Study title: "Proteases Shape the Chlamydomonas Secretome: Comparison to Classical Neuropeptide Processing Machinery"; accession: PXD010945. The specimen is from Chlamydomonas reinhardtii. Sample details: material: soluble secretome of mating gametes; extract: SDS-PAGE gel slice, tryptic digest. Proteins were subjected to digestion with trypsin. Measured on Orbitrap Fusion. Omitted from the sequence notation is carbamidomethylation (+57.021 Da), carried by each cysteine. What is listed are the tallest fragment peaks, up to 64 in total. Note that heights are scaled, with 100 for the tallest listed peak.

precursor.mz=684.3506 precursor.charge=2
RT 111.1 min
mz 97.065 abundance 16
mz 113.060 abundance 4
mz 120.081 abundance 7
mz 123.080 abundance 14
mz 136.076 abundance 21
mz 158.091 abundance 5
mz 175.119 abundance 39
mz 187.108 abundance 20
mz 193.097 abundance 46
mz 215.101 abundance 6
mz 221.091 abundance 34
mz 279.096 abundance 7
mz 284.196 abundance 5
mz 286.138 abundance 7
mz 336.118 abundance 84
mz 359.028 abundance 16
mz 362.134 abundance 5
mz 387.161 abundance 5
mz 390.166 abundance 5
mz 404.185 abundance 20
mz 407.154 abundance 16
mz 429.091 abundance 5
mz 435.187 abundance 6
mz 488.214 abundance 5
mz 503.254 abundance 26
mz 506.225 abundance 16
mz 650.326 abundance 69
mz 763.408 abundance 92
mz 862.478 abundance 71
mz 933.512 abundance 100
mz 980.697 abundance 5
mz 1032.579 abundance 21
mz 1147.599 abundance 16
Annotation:
y1	175.119
y3	404.185
y4	503.254
y5	650.326
y6	763.408
y7	862.478
y8	933.512
y9	1032.579
y10	1147.599
b2	221.091
b3	336.118
b4	435.187
b5	506.225
y1-17	158.091
y3-17	387.161
b5-18	488.214
a2	193.097
int. DV-28	187.108
int. DV	215.101
int. YD	279.096
int. AVL	284.196
int. DVA	286.138
imm(F)	120.081
imm(Y)	136.076
What it could be:
#1 GYDVAVLFVNDR (confidence 99%)
Modified residues: none; Monoisotopic mass: 1366.6881 Da; Explained intensity: 89%; Bonds covered: 9 of 11; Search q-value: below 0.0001; Protein: Putative D-lactate dehydrogenase (CHLRE_07g324550v5, B0LUZ5); Residues: 121-132; Taxon: Chlamydomonas reinhardtii; Measured neutral mass: 1366.687 Da; Order taken from the database: G1-Y2, N10-D11